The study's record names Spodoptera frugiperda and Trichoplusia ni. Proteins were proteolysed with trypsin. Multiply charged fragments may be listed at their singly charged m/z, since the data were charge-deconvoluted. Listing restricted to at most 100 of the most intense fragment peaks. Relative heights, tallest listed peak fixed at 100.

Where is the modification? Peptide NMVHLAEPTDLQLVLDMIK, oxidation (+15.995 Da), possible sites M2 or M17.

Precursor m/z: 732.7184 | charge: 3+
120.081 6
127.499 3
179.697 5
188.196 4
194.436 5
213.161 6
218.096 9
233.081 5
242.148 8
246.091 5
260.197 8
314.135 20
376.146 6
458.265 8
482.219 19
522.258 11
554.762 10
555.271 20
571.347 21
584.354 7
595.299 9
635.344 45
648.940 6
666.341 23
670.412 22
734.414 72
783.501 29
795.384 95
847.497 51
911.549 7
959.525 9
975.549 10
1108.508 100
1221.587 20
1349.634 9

It is M17, and not M2, that fits y6 at 734.414, b7 at 795.384 and b10 at 1108.508. M17 is the modified position, so the peptide reads NMVHLAEPTDLQLVLDM(+15.99)IK.

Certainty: 99%
Assignments:
ion	m/z
y2	260.197
y4	522.258
y5	635.344
y6	734.414
y7	847.497
y8	975.549
b2	246.091
b4	482.219
b5	595.299
b6	666.341
b7	795.384
b10	1108.508
b10^2	554.762
b11	1221.587
y5-CH4SO	571.347
y6-CH4SO	670.412
y7-CH4SO	783.501
a2	218.096
int(LV)	213.161
int(LQ)	242.148
int(PTD)	314.135